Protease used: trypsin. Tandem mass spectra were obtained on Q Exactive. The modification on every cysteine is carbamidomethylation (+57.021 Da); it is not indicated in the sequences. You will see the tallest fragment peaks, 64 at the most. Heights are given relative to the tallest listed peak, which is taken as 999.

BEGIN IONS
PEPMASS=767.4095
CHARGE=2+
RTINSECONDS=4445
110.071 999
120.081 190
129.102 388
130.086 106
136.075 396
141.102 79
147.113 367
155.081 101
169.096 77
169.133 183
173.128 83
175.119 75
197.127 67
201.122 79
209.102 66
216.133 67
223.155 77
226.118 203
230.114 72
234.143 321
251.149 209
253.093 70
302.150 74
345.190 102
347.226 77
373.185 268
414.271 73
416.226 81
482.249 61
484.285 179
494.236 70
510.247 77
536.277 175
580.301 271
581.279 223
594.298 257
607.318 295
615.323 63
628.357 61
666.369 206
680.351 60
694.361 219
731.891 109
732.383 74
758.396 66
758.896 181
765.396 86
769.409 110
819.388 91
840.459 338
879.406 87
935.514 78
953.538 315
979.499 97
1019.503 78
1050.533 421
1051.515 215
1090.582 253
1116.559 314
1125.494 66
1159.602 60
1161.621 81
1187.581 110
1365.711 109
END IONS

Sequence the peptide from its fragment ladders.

Precursor at m/z 767.4095 and 2+, hence neutral mass 1532.804 Da.

y ladder, read from the C-terminal end, beginning with water plus a proton (19.018):
y1 147.113: +128.095 = K
y2 234.143: +87.030 = S
y3 347.226: +113.083 = L/I
y4 484.285: +137.059 = H
y(n) 769.409: +285.124 = perhaps E + R (order unknown)
y(n) 840.459: +71.050 = A
y(n) 953.538: +113.079 = L/I
y(n) 1090.582: +137.044 = H
y(n) 1161.621: +71.039 = A
y(n) 1365.711: +204.090 = perhaps F + G (order unknown)
End of the y ladder to MH+: 168.10 = perhaps A + P (order unknown)

Series: b; read from: N-terminus; start: a proton (1.007):
b2 169.096: +168.089 = perhaps A + P (order unknown)
b3 226.118: +57.022 = G
b4 373.185: +147.067 = F
b6 581.279: +208.094 = perhaps A + H (order unknown)
b7 694.361: +113.082 = L/I
b8 765.396: +71.035 = A
b10 935.514: +170.118 = perhaps A + V, or G + L/I (order unknown)
b11 1050.533: +115.019 = D
b12 1187.581: +137.048 = H
Last b ion to MH+ minus water: 328.22 = a gap, not read here

Partial sequence: <gap 168.089>GFAHLA<gap 170.118>DHLSK. Any L could be I.

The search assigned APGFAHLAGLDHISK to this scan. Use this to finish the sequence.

168.089 = AP (calculated 168.090)
170.118 = GL (calculated 170.106)
Calculated mass 1532.810 Da; observed 1532.804 Da.

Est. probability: 0.99
Ions assigned:
y1	147.113
y2	234.143
y3	347.226
y4	484.285
y7	769.409
y8	840.459
y9	953.538
y10	1090.582
y11	1161.621
y13	1365.711
y14^2	731.891
b2	169.096
b3	226.118
b4	373.185
b6	581.279
b7	694.361
b8	765.396
b10	935.514
b11	1050.533
b12	1187.581
b12^2	594.298
y1-18	129.102
y1-17	130.086
y2-18	216.133
a2	141.102
a4	345.190
a7	666.369
a12	1159.602
precursor-18^2	758.396
precursor-17^2	758.896
PG internal	155.081
IS-28 internal	173.128
IS internal	201.122
AH internal	209.102
HL-28 internal	223.155
HL internal	251.149
DH internal	253.093
PGF internal	302.150
PGFAH internal	510.247
H immonium	110.071
F immonium	120.081